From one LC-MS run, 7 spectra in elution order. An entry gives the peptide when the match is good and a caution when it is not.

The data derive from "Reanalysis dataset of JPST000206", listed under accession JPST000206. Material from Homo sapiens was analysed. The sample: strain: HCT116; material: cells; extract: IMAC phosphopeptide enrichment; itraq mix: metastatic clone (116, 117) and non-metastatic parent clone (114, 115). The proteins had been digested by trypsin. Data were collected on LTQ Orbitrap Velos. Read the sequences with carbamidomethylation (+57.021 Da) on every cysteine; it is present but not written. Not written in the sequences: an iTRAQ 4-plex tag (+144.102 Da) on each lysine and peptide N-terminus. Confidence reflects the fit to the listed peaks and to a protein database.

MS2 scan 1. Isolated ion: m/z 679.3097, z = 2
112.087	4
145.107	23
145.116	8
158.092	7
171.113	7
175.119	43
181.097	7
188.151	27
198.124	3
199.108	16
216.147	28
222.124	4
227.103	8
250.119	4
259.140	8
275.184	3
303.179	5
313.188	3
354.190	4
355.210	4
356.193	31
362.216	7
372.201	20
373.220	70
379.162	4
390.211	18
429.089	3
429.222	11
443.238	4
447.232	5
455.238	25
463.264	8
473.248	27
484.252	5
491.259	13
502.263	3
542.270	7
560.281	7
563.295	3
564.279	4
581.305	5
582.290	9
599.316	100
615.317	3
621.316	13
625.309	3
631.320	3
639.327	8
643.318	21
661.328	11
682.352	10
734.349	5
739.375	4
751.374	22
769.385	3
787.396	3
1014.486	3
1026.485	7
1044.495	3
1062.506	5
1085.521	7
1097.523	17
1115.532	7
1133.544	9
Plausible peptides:
1. ASSTST(ph)PEPTR | 90%
PTMs: phosphorylation on T6; Stretches of unproven order: S5-T6, P9-T10
Fragment assignments:
112.087	4	imm. R-NH3
145.107	23	cleaved tag
145.116	8	?
158.092	7	y1-NH3
171.113	7	int(PT-CO)
175.119	43	y1
181.097	7	int(PT-H2O)
188.151	27	a1
198.124	3	?
199.108	16	int(PT)
216.147	28	b1
222.124	4	?
227.103	8	int(PE)
250.119	4	?
259.140	8	y2-NH3
275.184	3	a2
303.179	5	b2
313.188	3	?
354.190	4	?
355.210	4	y3-H2O
356.193	31	y3-NH3
362.216	7	a3
372.201	20	b3-H2O
373.220	70	y3
379.162	4	?
390.211	18	b3
429.089	3	?
429.222	11	?
443.238	4	?
447.232	5	?
455.238	25	?
463.264	8	a4
473.248	27	b4-H2O
484.252	5	y4-H2O
491.259	13	b4
502.263	3	y4
542.270	7	?
560.281	7	b5-H2O
563.295	3	?
564.279	4	?
581.305	5	y5-H2O
582.290	9	y5-NH3
599.316	100	y5
615.317	3	?
621.316	13	?
625.309	3	?
631.320	3	?
639.327	8	?
643.318	21	?
661.328	11	b6-H3PO4
682.352	10	y6-H3PO4
734.349	5	?
739.375	4	?
751.374	22	?
769.385	3	y7-H3PO4
787.396	3	?
1014.486	3	?
1026.485	7	?
1044.495	3	y10-H3PO4
1062.506	5	?
1085.521	7	b10-H3PO4
1097.523	17	?
1115.532	7	?
1133.544	9	?

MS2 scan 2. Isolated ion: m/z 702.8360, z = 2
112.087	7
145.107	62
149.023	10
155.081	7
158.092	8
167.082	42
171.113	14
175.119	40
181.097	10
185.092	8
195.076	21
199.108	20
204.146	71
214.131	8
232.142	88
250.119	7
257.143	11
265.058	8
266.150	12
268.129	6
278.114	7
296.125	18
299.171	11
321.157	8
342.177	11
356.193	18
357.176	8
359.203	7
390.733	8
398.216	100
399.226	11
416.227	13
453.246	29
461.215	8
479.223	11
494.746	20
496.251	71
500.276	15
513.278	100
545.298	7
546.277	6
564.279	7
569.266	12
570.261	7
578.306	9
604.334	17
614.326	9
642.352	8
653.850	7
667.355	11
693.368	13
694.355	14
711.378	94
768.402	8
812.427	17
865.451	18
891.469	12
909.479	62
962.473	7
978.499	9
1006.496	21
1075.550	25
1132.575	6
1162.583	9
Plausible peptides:
1. SPS(ph)PTPTPGPSR | 99%
PTMs: phosphorylation on S3; Stretches of unproven order: P2-S3, P10-S11
Fragment assignments:
112.087	7	imm. R-NH3
145.107	62	cleaved tag
149.023	10	?
155.081	7	int(PG)
158.092	8	y1-NH3
167.082	42	int(PS-H2O)
171.113	14	int(PT-CO)
175.119	40	y1
181.097	10	int(PT-H2O)
185.092	8	int(PS)
195.076	21	?
199.108	20	int(PT)
204.146	71	a1
214.131	8	?
232.142	88	b1
250.119	7	?
257.143	11	?
265.058	8	int(PS(ph))
266.150	12	?
268.129	6	?
278.114	7	?
296.125	18	?
299.171	11	?
321.157	8	?
342.177	11	y3-NH3
356.193	18	y7++
357.176	8	?
359.203	7	y3
390.733	8	?
398.216	100	b3-H3PO4
399.226	11	b3-H3PO4 iso1
416.227	13	y4
453.246	29	?
461.215	8	?
479.223	11	?
494.746	20	?
496.251	71	y5-NH3
500.276	15	?
513.278	100	y5
545.298	7	?
546.277	6	?
564.279	7	?
569.266	12	?
570.261	7	?
578.306	9	?
604.334	17	?
614.326	9	y6
642.352	8	?
653.850	7	parent-H3PO4++
667.355	11	?
693.368	13	b6-H3PO4
694.355	14	y7-NH3
711.378	94	y7
768.402	8	?
812.427	17	y8
865.451	18	?
891.469	12	b8-H3PO4
909.479	62	y9
962.473	7	?
978.499	9	y10-H3PO4
1006.496	21	?
1075.550	25	y11-H3PO4
1132.575	6	b11-H3PO4
1162.583	9	?

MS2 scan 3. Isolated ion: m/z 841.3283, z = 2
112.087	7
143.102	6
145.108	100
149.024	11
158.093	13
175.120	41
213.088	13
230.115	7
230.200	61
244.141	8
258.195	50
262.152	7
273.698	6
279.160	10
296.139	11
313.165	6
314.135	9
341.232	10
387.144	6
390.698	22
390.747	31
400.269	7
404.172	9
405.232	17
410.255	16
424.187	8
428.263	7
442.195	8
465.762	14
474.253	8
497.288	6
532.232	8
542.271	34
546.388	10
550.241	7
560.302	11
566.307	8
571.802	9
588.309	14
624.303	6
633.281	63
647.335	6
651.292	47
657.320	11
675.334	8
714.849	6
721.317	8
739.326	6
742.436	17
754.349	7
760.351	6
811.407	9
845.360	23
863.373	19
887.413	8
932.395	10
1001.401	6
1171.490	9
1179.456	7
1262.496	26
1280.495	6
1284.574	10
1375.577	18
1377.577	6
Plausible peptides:
1. IM(ox)SCS(ph)PDTQCSR | 60%
2. IM(ox)SCSPDTQCS(ph)R | 20%
3. IM(ox)SCSPDT(ph)QCSR | 10%
4. IM(ox)S(ph)CSPDTQCSR | 5%
Fragment assignments, taking the likeliest candidate:
112.087	7	imm. R-NH3
143.102	6	?
145.108	100	cleaved tag
149.024	11	?
158.093	13	y1-NH3
175.120	41	y1
213.088	13	int(PD)
230.115	7	int(TQ)
230.200	61	a1
244.141	8	y2-H2O
258.195	50	b1
262.152	7	y2
273.698	6	?
279.160	10	?
296.139	11	?
313.165	6	?
314.135	9	int(PDT)
341.232	10	b2-CH4SO
387.144	6	?
390.698	22	?
390.747	31	?
400.269	7	?
404.172	9	y3-H2O
405.232	17	b2
410.255	16	?
424.187	8	?
428.263	7	b3-CH4SO
442.195	8	int(PDTQ)
465.762	14	?
474.253	8	b3-H2O
497.288	6	?
532.232	8	y4-H2O
542.271	34	?
546.388	10	?
550.241	7	y4
560.302	11	?
566.307	8	?
571.802	9	?
588.309	14	?
624.303	6	?
633.281	63	y5-H2O
647.335	6	?
651.292	47	y5
657.320	11	?
675.334	8	?
714.849	6	?
721.317	8	b5-H3PO4
739.326	6	?
742.436	17	?
754.349	7	?
760.351	6	?
811.407	9	?
845.360	23	y7-H2O
863.373	19	y7
887.413	8	?
932.395	10	y8-H3PO4
1001.401	6	?
1171.490	9	?
1179.456	7	y10-H3PO4
1262.496	26	?
1280.495	6	?
1284.574	10	?
1375.577	18	?
1377.577	6	?

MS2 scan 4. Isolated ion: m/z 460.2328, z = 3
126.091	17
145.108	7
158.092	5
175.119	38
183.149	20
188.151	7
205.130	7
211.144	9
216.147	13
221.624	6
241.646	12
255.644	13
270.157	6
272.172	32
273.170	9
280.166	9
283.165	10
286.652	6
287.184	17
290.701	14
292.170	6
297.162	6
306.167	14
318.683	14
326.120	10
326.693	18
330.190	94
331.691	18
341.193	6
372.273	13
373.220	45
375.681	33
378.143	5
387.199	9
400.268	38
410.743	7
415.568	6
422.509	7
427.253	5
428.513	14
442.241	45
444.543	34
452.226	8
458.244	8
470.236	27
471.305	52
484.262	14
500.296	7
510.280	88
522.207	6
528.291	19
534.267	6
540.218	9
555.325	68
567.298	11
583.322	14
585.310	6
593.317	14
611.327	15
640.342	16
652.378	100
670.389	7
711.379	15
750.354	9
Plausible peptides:
1. AGGPTTPLS(ph)PTR | 95%
PTMs: phosphorylation on S9; Stretches of unproven order: P4-T5, P7-L8, P10-T11
Fragment assignments:
126.091	17	?
145.108	7	cleaved tag
158.092	5	y1-NH3
175.119	38	y1
183.149	20	int(PL-CO)
188.151	7	a1
205.130	7	?
211.144	9	int(PL)
216.147	13	b1
221.624	6	y4-H3PO4++
241.646	12	?
255.644	13	?
270.157	6	?
272.172	32	?
273.170	9	b2
280.166	9	?
283.165	10	?
286.652	6	?
287.184	17	?
290.701	14	?
292.170	6	?
297.162	6	?
306.167	14	?
318.683	14	?
326.120	10	?
326.693	18	y6-H3PO4++
330.190	94	b3
331.691	18	?
341.193	6	?
372.273	13	?
373.220	45	y3
375.681	33	y6++
378.143	5	int(PLS(ph))
387.199	9	?
400.268	38	?
410.743	7	?
415.568	6	?
422.509	7	?
427.253	5	?
428.513	14	?
442.241	45	y4-H3PO4
444.543	34	?
452.226	8	?
458.244	8	?
470.236	27	?
471.305	52	?
484.262	14	?
500.296	7	a5
510.280	88	b5-H2O
522.207	6	y4-H2O
528.291	19	b5
534.267	6	?
540.218	9	y4
555.325	68	y5-H3PO4
567.298	11	?
583.322	14	?
585.310	6	?
593.317	14	?
611.327	15	b6-H2O
640.342	16	?
652.378	100	y6-H3PO4
670.389	7	?
711.379	15	?
750.354	9	y6

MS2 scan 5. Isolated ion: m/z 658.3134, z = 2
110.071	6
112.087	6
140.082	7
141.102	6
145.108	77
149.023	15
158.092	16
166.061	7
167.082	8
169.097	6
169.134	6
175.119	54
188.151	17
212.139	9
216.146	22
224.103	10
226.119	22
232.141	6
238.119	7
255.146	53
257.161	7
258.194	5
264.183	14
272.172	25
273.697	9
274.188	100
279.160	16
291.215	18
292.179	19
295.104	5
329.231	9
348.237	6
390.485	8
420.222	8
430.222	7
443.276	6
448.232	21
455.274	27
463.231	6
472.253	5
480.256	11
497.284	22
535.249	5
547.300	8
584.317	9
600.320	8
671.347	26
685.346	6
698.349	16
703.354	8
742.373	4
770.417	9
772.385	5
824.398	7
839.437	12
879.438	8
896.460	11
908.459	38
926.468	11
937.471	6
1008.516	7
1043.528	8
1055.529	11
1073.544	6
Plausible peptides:
1. FSS(ph)VSSPQPR | 90%
2. FS(ph)SVSSPQPR | 5%
PTMs: phosphorylation on S3; Stretches of unproven order: S2-S3, P7-Q8
Fragment assignments, taking the likeliest candidate:
110.071	6	?
112.087	6	imm. R-NH3
140.082	7	?
141.102	6	?
145.108	77	cleaved tag
149.023	15	?
158.092	16	y1-NH3
166.061	7	?
167.082	8	?
169.097	6	?
169.134	6	?
175.119	54	y1
188.151	17	?
212.139	9	?
216.146	22	?
224.103	10	?
226.119	22	?
232.141	6	?
238.119	7	?
255.146	53	y2-NH3
257.161	7	?
258.194	5	?
264.183	14	a1
272.172	25	y2
273.697	9	?
274.188	100	?
279.160	16	?
291.215	18	?
292.179	19	b1
295.104	5	?
329.231	9	?
348.237	6	?
390.485	8	?
420.222	8	y8-H3PO4++
430.222	7	?
443.276	6	?
448.232	21	b3-H3PO4
455.274	27	?
463.231	6	?
472.253	5	?
480.256	11	y4-NH3
497.284	22	y4
535.249	5	?
547.300	8	b4-H3PO4
584.317	9	y5
600.320	8	?
671.347	26	y6
685.346	6	?
698.349	16	?
703.354	8	?
742.373	4	?
770.417	9	y7
772.385	5	?
824.398	7	?
839.437	12	y8-H3PO4
879.438	8	?
896.460	11	?
908.459	38	?
926.468	11	y9-H3PO4
937.471	6	?
1008.516	7	?
1043.528	8	b9-H3PO4
1055.529	11	?
1073.544	6	?

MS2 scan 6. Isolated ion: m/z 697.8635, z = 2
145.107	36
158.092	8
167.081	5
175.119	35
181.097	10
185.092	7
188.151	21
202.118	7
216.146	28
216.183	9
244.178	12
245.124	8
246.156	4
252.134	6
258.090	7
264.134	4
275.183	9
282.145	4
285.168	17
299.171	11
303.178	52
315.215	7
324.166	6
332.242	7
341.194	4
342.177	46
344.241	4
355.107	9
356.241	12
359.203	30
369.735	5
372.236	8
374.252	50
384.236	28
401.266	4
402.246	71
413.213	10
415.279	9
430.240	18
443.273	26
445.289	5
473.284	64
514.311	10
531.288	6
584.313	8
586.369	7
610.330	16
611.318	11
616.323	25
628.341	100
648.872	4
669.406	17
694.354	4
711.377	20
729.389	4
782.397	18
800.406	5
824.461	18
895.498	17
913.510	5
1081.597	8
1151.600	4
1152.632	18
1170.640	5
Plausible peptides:
1. ASVALT(ph)PTAPSR | 99%
PTMs: phosphorylation on T6; Stretches of unproven order: P10-S11
Fragment assignments:
145.107	36	cleaved tag
158.092	8	y1-NH3
167.081	5	int(PS-H2O)
175.119	35	y1
181.097	10	?
185.092	7	int(PS)
188.151	21	a1
202.118	7	?
216.146	28	b1
216.183	9	?
244.178	12	?
245.124	8	y2-NH3
246.156	4	?
252.134	6	?
258.090	7	?
264.134	4	?
275.183	9	a2
282.145	4	?
285.168	17	b2-H2O
299.171	11	?
303.178	52	b2
315.215	7	?
324.166	6	?
332.242	7	?
341.194	4	y3-H2O
342.177	46	y3-NH3
344.241	4	?
355.107	9	?
356.241	12	?
359.203	30	y3
369.735	5	?
372.236	8	?
374.252	50	a3
384.236	28	b3-H2O
401.266	4	?
402.246	71	b3
413.213	10	y4-NH3
415.279	9	?
430.240	18	y4
443.273	26	?
445.289	5	a4
473.284	64	b4
514.311	10	?
531.288	6	y5
584.313	8	?
586.369	7	b5
610.330	16	y6-H2O
611.318	11	y6-NH3
616.323	25	?
628.341	100	y6
648.872	4	parent-H3PO4++
669.406	17	b6-H3PO4
694.354	4	?
711.377	20	y7-H3PO4
729.389	4	?
782.397	18	?
800.406	5	?
824.461	18	y8-H3PO4
895.498	17	y9-H3PO4
913.510	5	?
1081.597	8	y11-H3PO4
1151.600	4	?
1152.632	18	?
1170.640	5	?

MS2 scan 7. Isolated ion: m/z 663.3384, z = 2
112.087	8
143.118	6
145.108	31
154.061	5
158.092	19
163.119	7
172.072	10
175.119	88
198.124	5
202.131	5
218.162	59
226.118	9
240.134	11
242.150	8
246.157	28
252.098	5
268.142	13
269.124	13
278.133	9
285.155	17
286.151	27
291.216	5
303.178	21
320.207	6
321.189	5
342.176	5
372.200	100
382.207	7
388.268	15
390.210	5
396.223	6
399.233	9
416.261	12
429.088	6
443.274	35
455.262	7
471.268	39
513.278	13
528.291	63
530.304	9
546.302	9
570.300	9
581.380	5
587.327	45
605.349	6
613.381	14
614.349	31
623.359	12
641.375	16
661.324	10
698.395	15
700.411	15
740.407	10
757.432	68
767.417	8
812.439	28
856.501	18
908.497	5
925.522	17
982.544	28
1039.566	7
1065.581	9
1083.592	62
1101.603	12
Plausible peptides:
1. TGS(ph)VGIGNLQR | 98%
PTMs: phosphorylation on S3; Stretches of unproven order: L9-Q10
Fragment assignments:
112.087	8	imm. R-NH3
143.118	6	?
145.108	31	cleaved tag
154.061	5	?
158.092	19	y1-NH3
163.119	7	?
172.072	10	int(GN)
175.119	88	y1
198.124	5	?
202.131	5	?
218.162	59	a1
226.118	9	?
240.134	11	?
242.150	8	int(LQ)
246.157	28	b1
252.098	5	?
268.142	13	?
269.124	13	?
278.133	9	?
285.155	17	int(IGN)
286.151	27	y2-NH3
291.216	5	?
303.178	21	b2
320.207	6	?
321.189	5	?
342.176	5	int(GIGN)
372.200	100	b3-H3PO4
382.207	7	?
388.268	15	?
390.210	5	?
396.223	6	?
399.233	9	y3-NH3
416.261	12	y3
429.088	6	?
443.274	35	?
455.262	7	?
471.268	39	b4-H3PO4
513.278	13	y4-NH3
528.291	63	b5-H3PO4
530.304	9	y4
546.302	9	?
570.300	9	y5-NH3
581.380	5	?
587.327	45	y5
605.349	6	?
613.381	14	?
614.349	31	parent-H3PO4++
623.359	12	?
641.375	16	b6-H3PO4
661.324	10	?
698.395	15	b7-H3PO4
700.411	15	y6
740.407	10	y7-NH3
757.432	68	y7
767.417	8	?
812.439	28	b8-H3PO4
856.501	18	y8
908.497	5	?
925.522	17	b9-H3PO4
982.544	28	y10-H3PO4
1039.566	7	?
1065.581	9	?
1083.592	62	?
1101.603	12	?